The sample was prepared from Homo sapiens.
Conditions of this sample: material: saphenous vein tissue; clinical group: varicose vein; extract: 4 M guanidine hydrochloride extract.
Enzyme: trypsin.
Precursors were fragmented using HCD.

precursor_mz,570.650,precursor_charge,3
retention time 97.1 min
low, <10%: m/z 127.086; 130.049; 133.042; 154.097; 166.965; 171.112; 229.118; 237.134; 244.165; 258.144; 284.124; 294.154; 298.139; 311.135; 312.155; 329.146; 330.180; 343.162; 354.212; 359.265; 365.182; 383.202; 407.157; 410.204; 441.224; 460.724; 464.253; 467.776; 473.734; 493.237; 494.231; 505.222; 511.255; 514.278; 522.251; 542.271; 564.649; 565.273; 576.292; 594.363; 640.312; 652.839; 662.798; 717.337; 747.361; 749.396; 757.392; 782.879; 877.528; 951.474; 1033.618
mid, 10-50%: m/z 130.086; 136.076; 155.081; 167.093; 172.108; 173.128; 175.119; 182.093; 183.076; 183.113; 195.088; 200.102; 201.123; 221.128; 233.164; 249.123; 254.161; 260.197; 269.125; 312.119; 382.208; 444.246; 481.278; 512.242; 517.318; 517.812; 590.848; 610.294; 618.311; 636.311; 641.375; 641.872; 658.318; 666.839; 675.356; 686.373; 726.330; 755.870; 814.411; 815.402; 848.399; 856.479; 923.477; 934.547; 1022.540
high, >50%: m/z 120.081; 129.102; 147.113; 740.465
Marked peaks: 120.081 = Imm-F; 127.086 = int PG-CO; 129.102 = y1-H2O+; 130.086 = y1-NH3+; 147.113 = y1+; 155.081 = int PG; 167.093 = int GH-CO; 172.108 = a2+; 173.128 = int VT-CO; 182.093 = b2-H2O+; 183.076 = b2-NH3+; 183.113 = int VT-H2O; 195.088 = int GH; 200.102 = b2+; 201.123 = int VT; 221.128 = int TF-CO; 229.118 = int EV; 249.123 = int TF; 260.197 = y2+; 269.125 = int PGN; 294.154 = int VGH; 311.135 = b3-H2O+; 312.119 = b3-NH3+; 329.146 = b3+; 359.265 = y3+; 382.208 = int PGNL; 410.204 = b4-H2O+; 441.224 = int FVGH; 467.776 = y9++; 481.278 = int PGNLV; 511.255 = b5-H2O+; 512.242 = b5-NH3+; 517.318 = y10++; 564.649 = parent-NH3+++; 590.848 = y11++; 594.363 = int PGNLVI; 610.294 = b12-H2O++; 641.375 = y12++; 641.872 = y12++ isotope; 658.318 = b6-H2O+; 666.839 = b13-H2O++; 740.465 = y7+; 757.392 = b7-H2O+; 814.411 = b8-H2O+; 815.402 = b8-NH3+; 877.528 = y8+; 934.547 = y9+; 951.474 = b9-H2O+; 1033.618 = y10+
Match: QAEVTFVGHPGNLVIK picked at isotope +1
Est. probability: 0.90
Alternatives: none in contention
Modified residues: none; Molecular formula: C78H125N21O22; Bonds covered: 11 of 15